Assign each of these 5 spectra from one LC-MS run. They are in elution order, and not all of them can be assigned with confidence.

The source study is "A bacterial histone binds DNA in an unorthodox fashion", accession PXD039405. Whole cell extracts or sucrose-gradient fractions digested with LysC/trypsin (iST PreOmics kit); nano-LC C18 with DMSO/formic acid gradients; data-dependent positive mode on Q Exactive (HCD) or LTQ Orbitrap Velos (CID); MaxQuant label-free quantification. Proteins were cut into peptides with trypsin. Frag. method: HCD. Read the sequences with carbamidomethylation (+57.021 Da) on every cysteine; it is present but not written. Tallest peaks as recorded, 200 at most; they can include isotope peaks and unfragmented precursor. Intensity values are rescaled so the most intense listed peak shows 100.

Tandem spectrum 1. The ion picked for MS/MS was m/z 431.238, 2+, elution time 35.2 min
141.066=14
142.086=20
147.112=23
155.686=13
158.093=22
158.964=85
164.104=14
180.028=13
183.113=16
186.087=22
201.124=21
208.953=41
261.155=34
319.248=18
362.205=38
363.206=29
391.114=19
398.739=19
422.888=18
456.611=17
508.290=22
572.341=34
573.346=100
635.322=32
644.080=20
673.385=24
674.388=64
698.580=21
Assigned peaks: nothing assigned
Assignment: unassigned
Observed mass: 860.461 Da

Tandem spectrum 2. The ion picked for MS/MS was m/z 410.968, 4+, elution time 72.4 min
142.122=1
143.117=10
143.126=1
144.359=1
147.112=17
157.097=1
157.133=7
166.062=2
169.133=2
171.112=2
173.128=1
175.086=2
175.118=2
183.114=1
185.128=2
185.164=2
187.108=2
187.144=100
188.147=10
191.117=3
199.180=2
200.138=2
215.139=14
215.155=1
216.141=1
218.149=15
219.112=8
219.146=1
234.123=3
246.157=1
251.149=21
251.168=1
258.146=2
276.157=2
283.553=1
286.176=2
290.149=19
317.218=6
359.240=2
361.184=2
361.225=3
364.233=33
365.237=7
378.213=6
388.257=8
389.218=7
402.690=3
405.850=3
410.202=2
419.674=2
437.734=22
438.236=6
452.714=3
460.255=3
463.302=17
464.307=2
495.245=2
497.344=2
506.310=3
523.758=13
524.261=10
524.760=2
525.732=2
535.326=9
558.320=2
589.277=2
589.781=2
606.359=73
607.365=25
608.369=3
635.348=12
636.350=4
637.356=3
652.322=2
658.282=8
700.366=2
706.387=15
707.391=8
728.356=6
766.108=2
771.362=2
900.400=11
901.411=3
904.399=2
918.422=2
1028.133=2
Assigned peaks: nothing assigned
Assignment: unidentified
Observed mass: 1639.843 Da
A peptide near this m/z would explain some peaks: TIAFAVAK [z=2] - y1 147.112, b2 215.139, y2 218.149, b3 286.176, y3 317.218, y4 388.257, y5 535.326, y6 606.359

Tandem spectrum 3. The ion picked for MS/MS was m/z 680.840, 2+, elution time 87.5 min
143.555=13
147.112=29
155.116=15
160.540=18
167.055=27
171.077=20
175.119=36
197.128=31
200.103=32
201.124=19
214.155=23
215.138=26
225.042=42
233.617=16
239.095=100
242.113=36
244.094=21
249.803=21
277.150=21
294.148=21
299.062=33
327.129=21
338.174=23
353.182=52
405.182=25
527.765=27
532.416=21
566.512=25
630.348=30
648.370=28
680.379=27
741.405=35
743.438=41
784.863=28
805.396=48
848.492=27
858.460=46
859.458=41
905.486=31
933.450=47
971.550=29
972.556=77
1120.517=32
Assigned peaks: nothing assigned
Assignment: unknown
Observed mass: 1359.665 Da

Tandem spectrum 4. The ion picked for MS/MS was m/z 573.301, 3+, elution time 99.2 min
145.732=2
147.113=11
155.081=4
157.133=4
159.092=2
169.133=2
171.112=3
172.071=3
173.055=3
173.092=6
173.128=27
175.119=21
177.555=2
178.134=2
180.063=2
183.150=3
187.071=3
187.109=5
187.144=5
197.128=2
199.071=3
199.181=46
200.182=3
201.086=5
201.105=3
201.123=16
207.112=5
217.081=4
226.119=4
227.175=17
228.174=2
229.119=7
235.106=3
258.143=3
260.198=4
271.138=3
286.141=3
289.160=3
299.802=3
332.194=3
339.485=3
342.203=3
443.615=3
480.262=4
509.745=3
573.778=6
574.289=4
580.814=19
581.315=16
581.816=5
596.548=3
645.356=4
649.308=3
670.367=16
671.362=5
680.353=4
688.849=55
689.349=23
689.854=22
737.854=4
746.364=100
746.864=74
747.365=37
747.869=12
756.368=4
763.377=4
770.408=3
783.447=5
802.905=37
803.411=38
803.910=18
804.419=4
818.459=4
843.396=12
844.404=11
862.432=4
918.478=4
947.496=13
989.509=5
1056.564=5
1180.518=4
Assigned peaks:
| m/z | ion |
|---|---|
| 159.092 | imm(W) |
| 175.119 | y1 |
| 199.071 | int SE-H2O |
| 199.181 | a2 |
| 200.182 | a2 13C |
| 201.123 | int LD-CO |
| 217.081 | int SE |
| 227.175 | b2 |
| 229.119 | int LD |
| 342.203 | b3 |
| 580.814 | y9++ |
| 581.315 | y9++ 13C |
| 581.816 | y9++ 13C2 |
| 670.367 | y5-NH3 |
| 688.849 | y11++ |
| 689.349 | y11++ 13C |
| 689.854 | y11++ 13C2 |
| 737.854 | y12-NH3++ |
| 746.364 | y12++ |
| 746.864 | y12++ 13C |
| 747.365 | y12++ 13C2 |
| 747.869 | y12++ 13C3 |
| 783.447 | y6-NH3 |
| 802.905 | y13++ |
| 803.411 | y13++ 13C |
| 803.910 | y13++ 13C2 |
| 1056.564 | y8-NH3 |
Assignment: ILDSESSWIELNRR (very likely, 90%)
Molecular formula: C74H120N22O25; Calculated monoisotopic mass: 1716.8795 Da; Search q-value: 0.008; Observed mass: 1716.881 Da

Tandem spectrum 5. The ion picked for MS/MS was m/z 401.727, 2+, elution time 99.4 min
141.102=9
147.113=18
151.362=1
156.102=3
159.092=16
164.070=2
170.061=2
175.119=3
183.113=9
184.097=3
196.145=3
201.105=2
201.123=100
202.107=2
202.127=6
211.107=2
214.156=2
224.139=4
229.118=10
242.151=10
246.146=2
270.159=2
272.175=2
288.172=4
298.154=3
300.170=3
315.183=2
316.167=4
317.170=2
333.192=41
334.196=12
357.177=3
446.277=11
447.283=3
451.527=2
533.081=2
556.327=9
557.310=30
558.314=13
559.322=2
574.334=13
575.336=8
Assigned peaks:
| m/z | ion |
|---|---|
| 175.119 | y1 |
| 201.123 | a2 |
| 202.127 | a2 13C |
| 211.107 | b2-H2O |
| 214.156 | int QL-CO |
| 229.118 | b2 |
| 242.151 | int QL |
| 315.183 | y3-H2O |
| 316.167 | y3-NH3 |
| 333.192 | y3 |
| 334.196 | y3 13C |
| 357.177 | b3 |
| 446.277 | y4 |
| 447.283 | y4 13C |
| 556.327 | y5-H2O |
| 557.310 | y5-NH3 |
| 558.314 | y5-NH3 13C |
| 559.322 | y5-NH3 13C2 |
| 574.334 | y5 |
| 575.336 | y5 13C |
Assignment: LDQLSAR (toss-up, 40%)
Observed mass: 801.439 Da